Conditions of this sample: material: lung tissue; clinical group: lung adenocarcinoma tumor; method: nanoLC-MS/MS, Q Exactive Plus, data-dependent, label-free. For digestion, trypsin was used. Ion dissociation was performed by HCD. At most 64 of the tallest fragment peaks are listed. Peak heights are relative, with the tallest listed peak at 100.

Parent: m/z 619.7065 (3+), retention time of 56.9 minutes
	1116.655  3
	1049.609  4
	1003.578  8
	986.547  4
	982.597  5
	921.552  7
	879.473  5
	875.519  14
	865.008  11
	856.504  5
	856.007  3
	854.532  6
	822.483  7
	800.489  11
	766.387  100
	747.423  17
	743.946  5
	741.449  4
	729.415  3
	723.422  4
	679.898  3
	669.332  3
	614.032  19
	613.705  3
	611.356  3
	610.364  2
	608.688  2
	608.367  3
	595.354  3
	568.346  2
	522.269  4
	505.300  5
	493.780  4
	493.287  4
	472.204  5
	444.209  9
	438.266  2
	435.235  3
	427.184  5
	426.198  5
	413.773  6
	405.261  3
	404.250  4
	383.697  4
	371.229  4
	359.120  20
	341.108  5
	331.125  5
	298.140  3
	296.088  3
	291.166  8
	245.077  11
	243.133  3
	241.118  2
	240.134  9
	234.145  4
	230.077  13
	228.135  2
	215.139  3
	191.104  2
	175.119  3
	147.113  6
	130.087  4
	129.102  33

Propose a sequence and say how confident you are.
1) KELKELIQKELTIGSK [99%]

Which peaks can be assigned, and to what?
129.10 is y1-H2O, 130.09 is y1-NH3, 147.11 is y1, 234.15 is y2, 240.13 is b2-H2O, 241.12 is b2-NH3, 291.17 is y3, 371.23 is b3, 404.25 is y4, 438.27 is y8++, 493.29 is y9-H2O++, 493.78 is y9-NH3++, 505.30 is y5, 613.71 is prec-H2O+++, 614.03 is prec-NH3+++, 679.90 is y12++, 729.42 is y7-H2O, 741.45 is b6, 743.95 is y13++, 747.42 is y7, 800.49 is y14++, 854.53 is b7, 856.01 is b15++, 856.50 is b15++ iso1, 865.01 is y15++, 875.52 is y8, 982.60 is b8, 986.55 is y9-NH3, 1003.58 is y9, 1116.66 is y10